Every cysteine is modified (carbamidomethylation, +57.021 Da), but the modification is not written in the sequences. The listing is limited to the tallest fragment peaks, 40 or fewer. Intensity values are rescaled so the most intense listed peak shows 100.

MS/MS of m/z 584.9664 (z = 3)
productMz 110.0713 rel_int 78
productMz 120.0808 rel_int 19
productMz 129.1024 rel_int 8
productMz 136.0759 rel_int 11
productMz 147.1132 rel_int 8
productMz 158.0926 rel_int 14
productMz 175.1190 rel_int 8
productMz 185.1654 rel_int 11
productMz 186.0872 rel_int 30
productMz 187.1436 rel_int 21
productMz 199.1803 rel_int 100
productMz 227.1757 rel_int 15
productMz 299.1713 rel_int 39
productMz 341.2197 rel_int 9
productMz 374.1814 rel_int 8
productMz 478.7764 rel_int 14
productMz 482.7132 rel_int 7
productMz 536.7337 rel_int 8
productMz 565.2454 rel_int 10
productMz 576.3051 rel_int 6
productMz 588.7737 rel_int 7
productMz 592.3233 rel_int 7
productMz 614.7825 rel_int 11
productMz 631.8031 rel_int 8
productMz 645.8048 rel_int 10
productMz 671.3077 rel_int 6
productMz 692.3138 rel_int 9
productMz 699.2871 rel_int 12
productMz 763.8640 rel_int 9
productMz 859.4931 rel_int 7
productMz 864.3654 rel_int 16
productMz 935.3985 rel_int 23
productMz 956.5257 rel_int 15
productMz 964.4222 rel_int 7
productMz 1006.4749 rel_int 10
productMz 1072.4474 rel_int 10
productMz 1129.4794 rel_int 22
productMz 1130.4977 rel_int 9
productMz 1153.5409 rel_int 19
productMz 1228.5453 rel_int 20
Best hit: LINAIVGHAGDGNFHAF
Probability: 0.99
Modified residues: none
Monoisotopic mass: 1751.8744 Da
Intensity explained: 68%
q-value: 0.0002
Protein match: D-lactate dehydrogenase [cytochrome] 1, mitochondrial (DLD1, P32891)
Organism: Saccharomyces cerevisiae
Precursor neutral mass: 1751.877 Da
Fragment matches:
110.07	immonium H
120.08	immonium F
158.09	internal NA-CO
186.09	internal NA
199.18	a2
227.18	b2
299.17	internal INA
341.22	b3
374.18	y3
536.73	y10++
565.25	y11++
614.78	y12++
692.31	y6
763.86	y15++
864.37	y8
935.40	y9
1072.45	y10
1129.48	y11
1228.55	y12

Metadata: Derived from Saccharomyces cerevisiae. Experimental condition: material: mitochondria. For digestion, trypsin was used. MS instrument: Orbitrap Exploris 480.